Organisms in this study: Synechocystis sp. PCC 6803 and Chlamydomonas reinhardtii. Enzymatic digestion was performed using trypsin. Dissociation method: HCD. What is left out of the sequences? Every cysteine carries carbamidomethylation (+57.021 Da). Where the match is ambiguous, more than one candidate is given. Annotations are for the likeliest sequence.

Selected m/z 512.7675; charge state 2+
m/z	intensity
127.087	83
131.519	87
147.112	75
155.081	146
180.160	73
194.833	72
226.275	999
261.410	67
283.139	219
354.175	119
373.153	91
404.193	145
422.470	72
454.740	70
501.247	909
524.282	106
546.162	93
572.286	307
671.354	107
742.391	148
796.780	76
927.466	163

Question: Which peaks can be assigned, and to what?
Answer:
127.087	a(2)
147.112	y(1)
155.081	b(2)
283.139	b(3)
354.175	b(4)
404.193	y(3)
501.247	y(4)
524.282	b(6)
572.286	y(5)
671.354	y(6)
742.391	y(7)
927.466	y(9)

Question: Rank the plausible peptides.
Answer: PGQAVAPPCK
Confidence in the match: very strong, 99%
Other candidates: n/a

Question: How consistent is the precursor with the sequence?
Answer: We calculate m/z 512.7659, so the error is +3.2 ppm.

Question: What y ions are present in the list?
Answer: y1, y3, y4, y5, y6, y7 and y9.

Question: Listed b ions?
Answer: b2, b3, b4 and b6.